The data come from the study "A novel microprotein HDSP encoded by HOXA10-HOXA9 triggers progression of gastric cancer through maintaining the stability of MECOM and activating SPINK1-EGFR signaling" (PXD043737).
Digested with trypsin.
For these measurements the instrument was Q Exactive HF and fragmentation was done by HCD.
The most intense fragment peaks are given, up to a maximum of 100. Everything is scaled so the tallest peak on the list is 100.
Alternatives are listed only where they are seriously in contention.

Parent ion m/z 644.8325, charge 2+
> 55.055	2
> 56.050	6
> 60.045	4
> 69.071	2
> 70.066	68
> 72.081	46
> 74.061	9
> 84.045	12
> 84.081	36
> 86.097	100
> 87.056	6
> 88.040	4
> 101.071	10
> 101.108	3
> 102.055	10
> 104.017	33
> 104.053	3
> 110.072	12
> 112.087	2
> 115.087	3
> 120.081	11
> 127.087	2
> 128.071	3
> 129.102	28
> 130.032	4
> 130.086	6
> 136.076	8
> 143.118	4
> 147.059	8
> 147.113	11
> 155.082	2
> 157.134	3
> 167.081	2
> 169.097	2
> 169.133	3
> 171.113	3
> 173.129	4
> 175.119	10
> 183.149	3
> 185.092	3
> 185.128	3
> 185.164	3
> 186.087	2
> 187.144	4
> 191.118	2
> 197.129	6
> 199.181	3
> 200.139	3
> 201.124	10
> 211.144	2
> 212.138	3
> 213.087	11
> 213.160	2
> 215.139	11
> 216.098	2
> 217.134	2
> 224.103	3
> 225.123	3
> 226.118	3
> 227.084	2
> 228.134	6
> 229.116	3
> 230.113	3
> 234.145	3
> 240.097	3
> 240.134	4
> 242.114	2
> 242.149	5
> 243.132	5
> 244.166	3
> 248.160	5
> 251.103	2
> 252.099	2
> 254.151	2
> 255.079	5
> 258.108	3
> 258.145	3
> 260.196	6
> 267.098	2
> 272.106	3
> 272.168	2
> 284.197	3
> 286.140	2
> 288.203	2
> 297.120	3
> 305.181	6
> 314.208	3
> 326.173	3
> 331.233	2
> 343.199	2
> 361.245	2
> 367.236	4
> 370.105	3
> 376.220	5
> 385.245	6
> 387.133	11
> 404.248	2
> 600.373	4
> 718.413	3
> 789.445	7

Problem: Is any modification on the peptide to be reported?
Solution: Yes, modified as follows: propionamide on C1.

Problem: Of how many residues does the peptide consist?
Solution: 12 residues.

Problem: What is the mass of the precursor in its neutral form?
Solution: 1287.650 Da, where the mass equals 2 times (m/z − 1.00728).

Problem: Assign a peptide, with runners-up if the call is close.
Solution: C[Propionamide]PDIATQLAGTK - very high

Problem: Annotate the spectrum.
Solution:
  70.07 immonium P
  74.06 immonium T
  84.05 immonium Q-NH3
  84.08 immonium K-NH3
  86.10 immonium L/I
  88.04 immonium D
  101.07 immonium Q
  101.11 immonium K
  129.10 y1-H2O
  130.09 y1-NH3
  147.06 a1
  147.11 y1
  230.11 int. AGT
  242.15 int. LAG
  248.16 y2
  272.11 b2
  305.18 y3
  326.17 int. PDI
  343.20 int. TQL
  376.22 y4
  387.13 b3
  718.41 y7
  789.45 y8

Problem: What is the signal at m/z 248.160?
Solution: For m/z 248.160, the assignment is y2: the last 2 residues (TK), charge 1+.